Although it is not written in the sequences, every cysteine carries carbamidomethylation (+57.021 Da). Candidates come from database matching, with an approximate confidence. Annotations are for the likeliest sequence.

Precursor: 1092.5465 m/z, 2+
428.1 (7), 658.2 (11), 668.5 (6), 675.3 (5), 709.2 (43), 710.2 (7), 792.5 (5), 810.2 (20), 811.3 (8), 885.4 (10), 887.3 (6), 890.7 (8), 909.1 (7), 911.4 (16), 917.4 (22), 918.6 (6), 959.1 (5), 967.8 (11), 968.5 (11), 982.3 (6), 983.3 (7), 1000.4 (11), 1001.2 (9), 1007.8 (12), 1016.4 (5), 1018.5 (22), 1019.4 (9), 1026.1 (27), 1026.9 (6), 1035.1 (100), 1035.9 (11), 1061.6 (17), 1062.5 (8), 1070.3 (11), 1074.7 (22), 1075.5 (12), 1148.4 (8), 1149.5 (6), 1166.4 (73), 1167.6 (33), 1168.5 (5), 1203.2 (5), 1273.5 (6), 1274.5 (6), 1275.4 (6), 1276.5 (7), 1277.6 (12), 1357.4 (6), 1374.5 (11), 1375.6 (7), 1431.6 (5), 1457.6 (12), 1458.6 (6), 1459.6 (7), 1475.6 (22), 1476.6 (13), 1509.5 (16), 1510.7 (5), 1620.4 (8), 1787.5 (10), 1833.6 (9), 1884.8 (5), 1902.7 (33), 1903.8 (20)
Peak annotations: 1035.1 [y20++] | 1166.4 [y12+] | 709.2 [y7+] | 1167.6 [y12+ 13C] | 1902.7 [b19+] | 1026.1 [y20-H2O++] | 1018.5 [b9+] | 1475.6 [b14+] | 917.4 [y18++] | 810.2 [y8+] | 1903.8 [b19+ 13C] | 911.4 [y9+] | 1509.5 [y15+] | 1476.6 [b14+ 13C] | 1457.6 [b14-H2O+] | 658.2 [b6-NH3+] | 967.8 [y19++] | 1374.5 [b13+] | 1000.4 [b9-H2O+] | 1787.5 [b18+] | 1833.6 [y18+] | 1019.4 [b9+ 13C] | 1148.4 [y12-H2O+] | 811.3 [y8+ 13C] | 710.2 [y7+ 13C] | 1375.6 [b13+ 13C] | 1276.5 [y13-H2O+] | 1273.5 [b12+] | 1274.5 [b12+ 13C] | 982.3 [y10+] | 1357.4 [b13-NH3+] | 1884.8 [b19-H2O+] | 1016.4 [b20++] | 675.3 [b6+] | 1510.7 [y15+ 13C]
First choice: DK(+6.02)TPVQSQQPSATTPSGADEK(+6.02)
Probability correct: 99%
Other possibilities: none
Modified residues: a heavy SILAC label on K2 and a heavy SILAC label on K21
Molecular formula: C77[13C]12H146N26O37
Calculated mass: 2183.0745 Da
Mass error: +1.8 ppm
Explained intensity: 72%
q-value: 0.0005
Protein: 26S proteasome non-ATPase regulatory subunit 2 (Psmd2, Q8VDM4)
Taxon: Mus musculus
Residues the ladder does not order: P4-Q6, S7-Q9, P10-S11, P15-A18

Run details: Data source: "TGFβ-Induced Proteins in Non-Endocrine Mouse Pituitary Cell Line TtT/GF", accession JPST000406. Sample from Mus musculus. Sample conditions: strain: TtT/GF; material: cultured cells; silac mix: vehicle (light) and TGFβ (heavy); fraction: fraction 4. Protein digestion was performed with trypsin. The instrument in this experiment was LTQ Orbitrap. Expect fragment mass errors of up to 0.5 m/z.